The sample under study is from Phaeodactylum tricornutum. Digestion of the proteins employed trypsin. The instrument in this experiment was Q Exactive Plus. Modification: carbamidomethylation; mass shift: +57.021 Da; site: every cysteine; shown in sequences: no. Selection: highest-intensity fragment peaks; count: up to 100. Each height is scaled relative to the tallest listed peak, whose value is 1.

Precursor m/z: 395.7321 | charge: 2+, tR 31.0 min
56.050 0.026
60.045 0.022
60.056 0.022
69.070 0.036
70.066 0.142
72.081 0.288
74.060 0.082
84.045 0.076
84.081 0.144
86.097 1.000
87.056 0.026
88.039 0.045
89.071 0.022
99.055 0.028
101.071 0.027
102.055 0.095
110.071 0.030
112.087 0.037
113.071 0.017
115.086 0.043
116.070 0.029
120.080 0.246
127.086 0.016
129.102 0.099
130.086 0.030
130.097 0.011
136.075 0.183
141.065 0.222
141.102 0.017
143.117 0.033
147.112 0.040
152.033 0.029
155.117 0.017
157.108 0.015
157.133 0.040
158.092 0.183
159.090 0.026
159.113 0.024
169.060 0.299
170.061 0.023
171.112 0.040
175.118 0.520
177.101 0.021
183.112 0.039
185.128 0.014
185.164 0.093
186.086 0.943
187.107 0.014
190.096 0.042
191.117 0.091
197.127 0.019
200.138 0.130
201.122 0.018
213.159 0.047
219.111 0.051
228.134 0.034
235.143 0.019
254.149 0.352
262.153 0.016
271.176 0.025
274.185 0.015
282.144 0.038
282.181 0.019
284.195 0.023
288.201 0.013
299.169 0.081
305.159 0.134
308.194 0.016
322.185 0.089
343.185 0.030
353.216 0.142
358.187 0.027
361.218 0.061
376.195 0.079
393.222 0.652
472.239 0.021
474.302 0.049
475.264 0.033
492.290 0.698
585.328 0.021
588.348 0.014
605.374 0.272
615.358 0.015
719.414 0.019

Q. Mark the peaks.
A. 175.12 -> y1 +R | 322.19 -> y2 +F | 393.22 -> y3 +A | 492.29 -> y4 +V | 605.37 -> y5 +I | 719.41 -> y6 +N | 186.09 -> b2 +AN | 299.17 -> b3 +I | 157.11 -> y1-H2O | 305.16 -> y2-NH3 | 376.20 -> y3-NH3 | 475.26 -> y4-NH3 | 588.35 -> y5-NH3 | 169.06 -> b2-NH3 | 282.14 -> b3-NH3 | 158.09 -> a2 | 271.18 -> a3 | 143.12 -> internal-VA-CO | 171.11 -> internal-VA | 185.16 -> internal-IV-CO | 191.12 -> internal-AF-CO | 200.14 -> internal-NI-CO | 213.16 -> internal-IV | 219.11 -> internal-AF | 228.13 -> internal-NI | 284.20 -> internal-IVA | 72.08 -> Imm-V | 86.10 -> Imm-L/I | 87.06 -> Imm-N | 112.09 -> Imm-R-NH3 | 120.08 -> Imm-F | 170.06 -> b2-NH3 13C

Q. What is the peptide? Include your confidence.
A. ANIVAFR [99%]

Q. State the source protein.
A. T-complex protein 1 subunit gamma (PHATRDRAFT_21789, B7G4D0), residues 320 to 326.

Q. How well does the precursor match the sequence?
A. The m/z calculates to 395.7321, so the error is -0.1 ppm.

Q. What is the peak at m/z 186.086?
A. You are looking at b2 at m/z 186.086, which corresponds to the first 2 residues (AN), charge 1+.

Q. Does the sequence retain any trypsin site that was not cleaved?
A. No missed cleavages.